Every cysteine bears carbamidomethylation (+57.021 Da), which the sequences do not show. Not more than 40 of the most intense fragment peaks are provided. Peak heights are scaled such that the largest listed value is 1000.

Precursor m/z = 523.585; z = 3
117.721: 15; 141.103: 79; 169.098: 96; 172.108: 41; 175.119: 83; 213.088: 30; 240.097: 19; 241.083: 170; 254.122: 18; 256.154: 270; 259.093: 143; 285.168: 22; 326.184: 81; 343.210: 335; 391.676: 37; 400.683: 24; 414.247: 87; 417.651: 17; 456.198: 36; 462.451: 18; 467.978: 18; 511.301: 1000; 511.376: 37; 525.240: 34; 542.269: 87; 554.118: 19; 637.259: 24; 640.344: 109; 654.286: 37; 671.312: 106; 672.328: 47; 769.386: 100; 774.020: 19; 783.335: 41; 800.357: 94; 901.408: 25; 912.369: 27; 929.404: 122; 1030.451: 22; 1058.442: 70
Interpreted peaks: 511.301 (y5) | 343.210 (y3) | 256.154 (y5²⁺) | 241.083 (internal EE-H2O) | 259.093 (internal EE) | 929.404 (b7) | 640.344 (y6) | 671.312 (b5) | 769.386 (y7) | 169.098 (internal PA) | 800.357 (b6) | 542.269 (b4) | 414.247 (y4) | 175.119 (y1) | 326.184 (y3-NH3) | 141.103 (internal PA-CO) | 1058.442 (b8) | 783.335 (b6-NH3) | 172.108 (y3²⁺) | 391.676 (b6-H2O²⁺) | 654.286 (b5-NH3) | 456.198 (b7-H2O²⁺) | 525.240 (b4-NH3) | 912.369 (b7-NH3) | 901.408 (a7) | 400.683 (b6²⁺) | 285.168 (b2) | 1030.451 (a8)
Leading candidate: QREQEEEEPAPAR - 99%
Mods: none | Elemental formula: C63H101N21O26 | Theoretical neutral mass: 1567.7227 Da | Bonds covered: 9 of 12 | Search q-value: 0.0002 | Protein match: Uncharacterized protein (NEMVEDRAFT_v1g233305, A7SK16) | Residues: 32-44 | Precursor neutral mass: 1567.733 Da

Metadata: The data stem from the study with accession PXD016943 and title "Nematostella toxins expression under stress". Sample organism: Nematostella vectensis. Sample details: material: whole polyps (3 females pooled); strain: North Carolina population; treatment: control (20 °C, normal conditions). Enzyme: trypsin. Note that the data were acquired on Q Exactive with HCD fragmentation.